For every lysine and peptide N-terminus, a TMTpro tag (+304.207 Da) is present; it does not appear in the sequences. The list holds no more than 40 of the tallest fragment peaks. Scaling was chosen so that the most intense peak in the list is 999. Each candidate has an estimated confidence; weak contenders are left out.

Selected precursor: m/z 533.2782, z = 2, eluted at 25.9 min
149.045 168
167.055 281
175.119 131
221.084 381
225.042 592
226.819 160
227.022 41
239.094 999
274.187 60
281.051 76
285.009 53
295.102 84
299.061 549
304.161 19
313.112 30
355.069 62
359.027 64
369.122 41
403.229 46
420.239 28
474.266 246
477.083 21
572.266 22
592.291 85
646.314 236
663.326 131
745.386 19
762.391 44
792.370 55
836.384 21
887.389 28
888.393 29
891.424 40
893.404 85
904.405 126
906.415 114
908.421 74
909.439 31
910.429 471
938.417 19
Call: DGDAVER - secure
Precursor error: -0.4 ppm
Matched intensity: 17%
Backbone bonds with an ion: 5 of 6
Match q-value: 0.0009
Precursor neutral mass: 1064.542 Da
Order taken from the database: G2-D3
Ions assigned: 474.266 y4; 646.314 y6; 175.119 y1; 663.326 b4; 592.291 b3; 403.229 y3; 762.391 b5; 420.239 b1; 572.266 y5-NH3; 304.161 y2

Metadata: Proteolytic enzyme: trypsin. Source instrument: Orbitrap Fusion Lumos.